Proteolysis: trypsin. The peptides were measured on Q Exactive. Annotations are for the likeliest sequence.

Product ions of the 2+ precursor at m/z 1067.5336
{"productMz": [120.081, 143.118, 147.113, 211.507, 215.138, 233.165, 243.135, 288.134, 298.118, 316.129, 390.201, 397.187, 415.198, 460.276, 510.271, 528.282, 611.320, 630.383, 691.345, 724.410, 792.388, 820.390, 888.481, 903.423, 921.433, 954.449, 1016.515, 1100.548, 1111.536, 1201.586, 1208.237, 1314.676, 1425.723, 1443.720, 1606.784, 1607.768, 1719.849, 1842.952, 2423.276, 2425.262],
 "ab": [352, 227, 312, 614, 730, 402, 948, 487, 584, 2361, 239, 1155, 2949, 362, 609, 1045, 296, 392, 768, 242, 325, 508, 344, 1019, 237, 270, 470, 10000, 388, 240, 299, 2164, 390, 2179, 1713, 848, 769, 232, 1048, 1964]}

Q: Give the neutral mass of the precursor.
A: 2133.053 Da; that is (m/z − 1.00728) times 2.

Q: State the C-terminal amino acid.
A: K, that is, lysine.

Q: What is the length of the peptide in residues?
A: Residues: 18.

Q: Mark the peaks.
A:
mz,ion
147.113,y1
460.276,y4
630.383,y6
1100.548,y10
1314.676,y12
1443.720,y13
1606.784,y14
316.129,b2
415.198,b3
528.282,b4
691.345,b5
820.390,b6
921.433,b7
1425.723,y13-H2O
298.118,b2-H2O
397.187,b3-H2O
510.271,b4-H2O
903.423,b7-H2O
1016.515,b8-H2O
288.134,a2
792.388,a6
215.138,internal TI
243.135,internal IE

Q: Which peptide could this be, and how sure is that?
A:
1) EWVLYETIPDEEGIEALK (99%)

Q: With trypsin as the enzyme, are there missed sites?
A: None.

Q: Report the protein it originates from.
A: Uroporphyrinogen-III synthase (hemD, P21248), residues 162 to 179.

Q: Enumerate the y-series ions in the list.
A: y1, y4, y6, y10, y12, y13 and y14.

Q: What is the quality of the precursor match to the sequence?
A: The theoretical m/z is 1067.5332, which gives an error of +0.4 ppm.